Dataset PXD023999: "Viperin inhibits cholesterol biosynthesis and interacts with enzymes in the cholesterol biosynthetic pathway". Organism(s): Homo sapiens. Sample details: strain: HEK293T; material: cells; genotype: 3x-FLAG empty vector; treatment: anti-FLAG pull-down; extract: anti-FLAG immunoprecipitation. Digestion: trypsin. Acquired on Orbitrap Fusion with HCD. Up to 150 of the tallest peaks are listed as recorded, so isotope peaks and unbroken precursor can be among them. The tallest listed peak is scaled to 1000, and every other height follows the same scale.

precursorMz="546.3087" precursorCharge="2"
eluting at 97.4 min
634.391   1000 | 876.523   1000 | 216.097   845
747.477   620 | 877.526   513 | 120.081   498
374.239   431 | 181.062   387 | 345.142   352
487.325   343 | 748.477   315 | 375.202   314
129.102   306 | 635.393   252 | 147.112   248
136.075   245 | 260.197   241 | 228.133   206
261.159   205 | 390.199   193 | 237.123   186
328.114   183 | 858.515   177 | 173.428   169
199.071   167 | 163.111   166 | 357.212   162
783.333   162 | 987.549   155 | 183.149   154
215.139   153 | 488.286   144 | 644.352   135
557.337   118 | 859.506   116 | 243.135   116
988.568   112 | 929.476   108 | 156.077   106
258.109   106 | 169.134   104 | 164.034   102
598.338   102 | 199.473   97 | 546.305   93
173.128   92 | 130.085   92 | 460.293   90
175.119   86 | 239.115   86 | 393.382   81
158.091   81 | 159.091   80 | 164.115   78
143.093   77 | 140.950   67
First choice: SQEIFLNLK [99%]
Monoisotopic mass: 1090.6023 Da; Cleavages seen: 7 of 8; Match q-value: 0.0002; Observed mass: 1090.603 Da; Order not shown by the fragments: S1-Q2
Fragment annotation:
y1 +K	147.11
y2 +L	260.20
y3 +N	374.24
y4 +L	487.33
y5 +F	634.39
y6 +I	747.48
y7 +E	876.52
b2 +SQ	216.10
b3 +E	345.14
y1-H2O	129.10
y1-NH3	130.09
y3-NH3	357.21
y7-H2O	858.52
y8-NH3	987.55
b2-NH3	199.07
b3-NH3	328.11
precursor²⁺	546.31
internal-EI-CO	215.14
internal-LN	228.13
internal-EI	243.14
internal-QE	258.11
internal-IF	261.16
internal-FLN	375.20
internal-EIF	390.20
internal-IFLN	488.29
Imm-F	120.08
y5 M+1	635.39
y6 M+1	748.48
y7 M+1	877.53